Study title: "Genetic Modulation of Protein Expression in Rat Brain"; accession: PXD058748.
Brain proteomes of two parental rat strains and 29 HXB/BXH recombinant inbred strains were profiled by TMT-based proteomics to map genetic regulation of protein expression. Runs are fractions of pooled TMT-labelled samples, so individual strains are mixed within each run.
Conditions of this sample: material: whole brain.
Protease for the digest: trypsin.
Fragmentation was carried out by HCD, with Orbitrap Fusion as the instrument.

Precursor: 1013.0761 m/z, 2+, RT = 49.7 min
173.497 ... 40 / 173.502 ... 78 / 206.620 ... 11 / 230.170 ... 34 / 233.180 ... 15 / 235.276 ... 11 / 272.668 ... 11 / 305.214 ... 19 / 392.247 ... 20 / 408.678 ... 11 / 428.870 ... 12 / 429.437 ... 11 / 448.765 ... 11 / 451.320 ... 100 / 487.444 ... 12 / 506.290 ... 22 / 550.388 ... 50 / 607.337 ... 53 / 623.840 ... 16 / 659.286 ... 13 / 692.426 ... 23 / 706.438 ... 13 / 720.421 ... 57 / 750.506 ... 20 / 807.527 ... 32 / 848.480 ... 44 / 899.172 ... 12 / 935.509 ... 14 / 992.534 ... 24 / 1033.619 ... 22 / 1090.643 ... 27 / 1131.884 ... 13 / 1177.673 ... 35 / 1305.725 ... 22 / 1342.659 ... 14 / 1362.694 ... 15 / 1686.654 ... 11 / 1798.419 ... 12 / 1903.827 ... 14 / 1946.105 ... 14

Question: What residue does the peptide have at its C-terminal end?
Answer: Lysine (K)

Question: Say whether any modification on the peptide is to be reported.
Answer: Yes, it has a TMTpro tag on the N-terminus and a TMTpro tag on K14.

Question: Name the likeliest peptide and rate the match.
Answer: [+304.2071]-SNTIQSGPEGSLVK[+304.2071] (prob. 0.99)

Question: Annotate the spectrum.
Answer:
| m/z | ion |
|---|---|
| 305.214 | intact tag |
| 392.247 | b(1) |
| 451.320 | y(1) |
| 506.290 | b(2) |
| 550.388 | y(2) |
| 607.337 | b(3) |
| 692.426 | a(4) |
| 720.421 | b(4) |
| 750.506 | y(4) |
| 807.527 | y(5) |
| 848.480 | b(5) |
| 935.509 | b(6) |
| 992.534 | b(7) |
| 1033.619 | y(7) |
| 1090.643 | y(8) |
| 1177.673 | y(9) |
| 1305.725 | y(10) |
| 1362.694 | b(11) |

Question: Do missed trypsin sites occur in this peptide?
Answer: The peptide contains none.

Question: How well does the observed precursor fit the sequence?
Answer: Since the calculated m/z is 1013.0772, the error works out to -1.1 ppm.